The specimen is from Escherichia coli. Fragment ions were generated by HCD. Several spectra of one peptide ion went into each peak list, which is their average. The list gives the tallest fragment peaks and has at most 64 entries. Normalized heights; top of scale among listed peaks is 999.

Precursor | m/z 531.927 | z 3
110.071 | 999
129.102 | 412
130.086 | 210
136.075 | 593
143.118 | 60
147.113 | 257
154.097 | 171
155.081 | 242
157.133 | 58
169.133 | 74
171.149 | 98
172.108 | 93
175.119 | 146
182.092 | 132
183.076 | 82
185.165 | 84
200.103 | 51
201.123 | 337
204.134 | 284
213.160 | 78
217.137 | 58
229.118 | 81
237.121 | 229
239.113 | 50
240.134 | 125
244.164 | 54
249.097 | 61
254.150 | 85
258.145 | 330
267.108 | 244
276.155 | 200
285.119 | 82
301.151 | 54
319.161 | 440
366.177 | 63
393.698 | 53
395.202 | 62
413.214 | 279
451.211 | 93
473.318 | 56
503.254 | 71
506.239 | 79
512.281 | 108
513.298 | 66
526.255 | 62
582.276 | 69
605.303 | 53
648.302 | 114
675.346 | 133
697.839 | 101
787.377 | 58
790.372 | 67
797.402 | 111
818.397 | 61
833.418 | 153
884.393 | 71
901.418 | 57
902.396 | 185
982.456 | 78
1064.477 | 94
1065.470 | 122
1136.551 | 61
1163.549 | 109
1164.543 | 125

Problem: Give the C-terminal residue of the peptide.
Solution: K = lysine.

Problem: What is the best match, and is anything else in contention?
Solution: QAVYRADDYVHEK (very strong)

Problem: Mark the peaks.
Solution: imm. H (110.07), y1-H2O (129.10), y1-NH3 (130.09), imm. Y (136.08), y1 (147.11), a2 (172.11), b2-H2O (182.09), b2-NH3 (183.08), b2 (200.10), int. HE-CO (239.11), int. HE-H2O (249.10), y2-H2O (258.15), int. HE (267.11), y2 (276.16), int. VHE (366.18), b7-H2O++ (393.70), y3-H2O (395.20), y3 (413.21), b8-H2O++ (451.21), int. YRAD (506.24), y4 (512.28), parent-NH3+++ (526.26), b10-H2O++ (582.28), y10++ (648.30), y5 (675.35), y11++ (697.84), b7-NH3 (787.38), y6 (790.37), b8-H2O (901.42), b8-NH3 (902.40), b9-H2O (1064.48), b9-NH3 (1065.47), b10-H2O (1163.55), b10-H2O 13C (1164.54)

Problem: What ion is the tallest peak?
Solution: The peak at m/z 110.071 comes from imm. H, that is, the immonium ion of histidine.

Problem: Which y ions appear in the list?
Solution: y1, y2, y3, y4, y5, y6, y10 and y11.